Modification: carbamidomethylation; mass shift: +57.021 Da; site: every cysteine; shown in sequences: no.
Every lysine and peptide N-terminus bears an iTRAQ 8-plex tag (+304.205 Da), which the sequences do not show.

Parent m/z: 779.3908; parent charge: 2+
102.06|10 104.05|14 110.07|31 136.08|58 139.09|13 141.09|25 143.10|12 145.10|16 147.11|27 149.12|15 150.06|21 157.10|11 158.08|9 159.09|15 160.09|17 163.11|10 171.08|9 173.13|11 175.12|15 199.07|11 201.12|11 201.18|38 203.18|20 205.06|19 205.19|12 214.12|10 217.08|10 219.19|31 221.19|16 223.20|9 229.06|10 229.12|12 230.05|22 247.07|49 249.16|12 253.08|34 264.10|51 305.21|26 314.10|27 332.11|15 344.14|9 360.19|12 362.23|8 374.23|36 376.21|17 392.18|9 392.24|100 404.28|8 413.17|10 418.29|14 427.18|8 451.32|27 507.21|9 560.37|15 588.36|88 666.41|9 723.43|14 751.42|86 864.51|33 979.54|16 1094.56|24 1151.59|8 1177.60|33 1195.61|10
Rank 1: SPVYIDDTVNM, probability 99%
Molecular formula: C61[13C]7H108N15[15N]O23S
Share of listed intensity explained: 57%
Backbone bonds with an ion: 9 of 10
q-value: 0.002
Neutral mass: 1556.767 Da
Cleavage: one end was not made by the enzyme
Peak assignments: 104.05: immonium M; 136.08: immonium Y; 150.06: y1; 173.13: internal TV-CO; 199.07: internal DT-H2O; 201.12: internal TV; 214.12: internal VN; 217.08: internal DT; 229.12: internal ID; 247.07: y2-NH3; 264.10: y2; 305.21: tag ion; 314.10: internal DDT-H2O; 332.11: internal DDT; 344.14: internal IDD; 360.19: internal PVY; 392.18: internal YID; 392.24: b1; 507.21: internal YIDD; 560.37: a3; 588.36: b3; 723.43: a4; 751.42: b4; 864.51: b5; 979.54: b6; 1094.56: b7; 1177.60: b8-H2O; 1195.61: b8

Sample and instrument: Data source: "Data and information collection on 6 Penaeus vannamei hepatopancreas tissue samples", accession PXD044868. The sample under study is from Penaeus vannamei. Recorded for this sample: material: hepatopancreas; treatment: white spot syndrome virus infection; time: 12 h post infection. Proteins were subjected to digestion with trypsin. Run on Q Exactive HF.